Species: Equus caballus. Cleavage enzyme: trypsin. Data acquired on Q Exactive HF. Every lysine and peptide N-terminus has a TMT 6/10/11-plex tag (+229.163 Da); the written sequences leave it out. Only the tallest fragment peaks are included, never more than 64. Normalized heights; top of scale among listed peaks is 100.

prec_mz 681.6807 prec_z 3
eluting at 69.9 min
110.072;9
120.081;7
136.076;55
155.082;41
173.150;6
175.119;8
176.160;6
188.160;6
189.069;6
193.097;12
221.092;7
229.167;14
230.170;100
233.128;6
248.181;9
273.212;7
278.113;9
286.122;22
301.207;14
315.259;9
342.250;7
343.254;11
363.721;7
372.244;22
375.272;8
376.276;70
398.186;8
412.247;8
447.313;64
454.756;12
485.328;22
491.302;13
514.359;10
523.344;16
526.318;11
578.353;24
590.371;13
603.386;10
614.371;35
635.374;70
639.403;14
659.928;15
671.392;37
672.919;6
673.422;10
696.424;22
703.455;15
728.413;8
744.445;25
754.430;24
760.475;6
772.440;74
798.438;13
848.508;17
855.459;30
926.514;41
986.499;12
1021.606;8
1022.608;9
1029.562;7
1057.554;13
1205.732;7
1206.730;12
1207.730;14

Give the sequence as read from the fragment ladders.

Since the precursor at m/z 681.6807 has charge 3+, its neutral mass is 2042.020 Da.

Stepping through the y ions from the C-terminus, beginning from water plus a proton (19.018):
y1 376.276: +357.258 = K(+229.16)
y2 447.313: +71.037 = A
y3 578.353: +131.040 = M
y4 635.374: +57.021 = G
y5 798.438: +163.064 = Y
y6 855.459: +57.021 = G
y7 986.499: +131.040 = M
Subtracting the last y ion from MH+: 1056.53 = unidentified residues

From the N-terminus, the b series, with one proton (1.007) as its origin:
b1 301.207: +300.200 = A with the terminal +229.16
b2 372.244: +71.037 = A
b3 485.328: +113.084 = L/I
b4 614.371: +129.043 = E
b5 671.392: +57.021 = G
b6 772.440: +101.048 = T
b8 926.514: +154.074 = perhaps G + P (order unknown)
b9 1057.554: +131.040 = M

So far the sequence reads AALEGT(154.074 Da)MMGYGMAK, with masses in place of the unread parts. Leu and Ile weigh the same, so both are written L.

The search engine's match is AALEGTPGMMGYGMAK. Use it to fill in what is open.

154.074 Da is PG, whose residues add up to 154.074.
Its calculated mass is 2042.040 Da, and the precursor gives 2042.020.

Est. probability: 99%
Labelled peaks: 136.076 = Y immonium | 155.082 = internal PG | 189.069 = internal GM | 193.097 = internal GY-CO | 221.092 = internal GY | 230.170 = cleaved tag | 273.212 = a1 | 278.113 = internal GYG | 286.122 = internal PGM | 301.207 = b1 | 372.244 = b2 | 376.276 = y1 | 447.313 = y2 | 485.328 = b3 | 578.353 = y3 | 614.371 = b4 | 635.374 = y4 | 671.392 = b5 | 744.445 = a6 | 754.430 = b6-H2O | 772.440 = b6 | 798.438 = y5 | 855.459 = y6 | 926.514 = b8 | 986.499 = y7 | 1029.562 = a9 | 1057.554 = b9